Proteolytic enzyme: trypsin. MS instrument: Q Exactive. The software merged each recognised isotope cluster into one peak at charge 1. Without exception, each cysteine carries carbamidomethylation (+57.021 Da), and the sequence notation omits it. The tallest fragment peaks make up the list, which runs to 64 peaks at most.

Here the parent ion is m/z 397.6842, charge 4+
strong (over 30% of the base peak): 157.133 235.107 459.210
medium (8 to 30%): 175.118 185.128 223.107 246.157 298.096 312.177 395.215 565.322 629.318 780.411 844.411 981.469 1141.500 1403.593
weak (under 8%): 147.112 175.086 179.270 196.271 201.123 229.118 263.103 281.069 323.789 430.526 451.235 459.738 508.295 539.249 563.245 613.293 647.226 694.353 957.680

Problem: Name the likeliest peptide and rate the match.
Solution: ALDFCHSQGIM[Oxidation]HR - 99%

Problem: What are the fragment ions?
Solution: {"157.133": "a2", "235.107": "int(DF-CO)", "459.210": "y3", "395.215": "y3-CH4SO", "175.118": "y1", "312.177": "y2", "629.318": "y5", "780.411": "y7-CH4SO", "185.128": "b2", "298.096": "int(CH)", "981.469": "y8", "565.322": "y5-CH4SO", "1141.500": "y9", "844.411": "y7", "1403.593": "y11", "201.123": "int(LD-CO)", "508.295": "y4-CH4SO", "263.103": "int(DF)", "229.118": "int(LD)"}

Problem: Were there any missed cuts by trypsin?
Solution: Zero missed sites.

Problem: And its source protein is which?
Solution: Casein kinase II subunit alpha (kin-3, P18334), residues 142 to 154.

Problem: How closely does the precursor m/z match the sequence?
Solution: The theoretical value, m/z 397.6843, yields a relative error of -0.3 ppm.